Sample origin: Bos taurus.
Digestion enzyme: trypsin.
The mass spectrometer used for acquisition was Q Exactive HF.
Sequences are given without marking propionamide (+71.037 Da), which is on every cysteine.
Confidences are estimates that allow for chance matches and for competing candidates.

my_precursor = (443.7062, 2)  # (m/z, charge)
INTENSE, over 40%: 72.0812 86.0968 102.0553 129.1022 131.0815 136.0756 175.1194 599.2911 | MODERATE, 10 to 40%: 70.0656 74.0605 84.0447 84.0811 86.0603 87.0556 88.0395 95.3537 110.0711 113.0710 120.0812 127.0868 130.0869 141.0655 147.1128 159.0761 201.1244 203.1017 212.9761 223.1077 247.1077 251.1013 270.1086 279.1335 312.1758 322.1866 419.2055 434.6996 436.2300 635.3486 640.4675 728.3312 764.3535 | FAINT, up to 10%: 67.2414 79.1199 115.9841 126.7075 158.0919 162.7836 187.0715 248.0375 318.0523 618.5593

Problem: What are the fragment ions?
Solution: 74.06 [imm(T)] | 84.04 [imm(E-H2O)] | 87.06 [imm(N)] | 102.06 [imm(E)] | 120.08 [imm(F)] | 131.08 [a2] | 136.08 [imm(Y)] | 141.07 [b2-H2O] | 158.09 [y1-NH3] | 159.08 [b2] | 175.12 [y1] | 270.11 [b3-H2O] | 322.19 [y2] | 419.21 [y3-NH3] | 434.70 [p-H2O²⁺] | 436.23 [y3] | 599.29 [y4] | 728.33 [y5]

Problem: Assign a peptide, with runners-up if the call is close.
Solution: GTEYNFR, 99%

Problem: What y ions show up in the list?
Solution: y1, y2, y3, y4 and y5.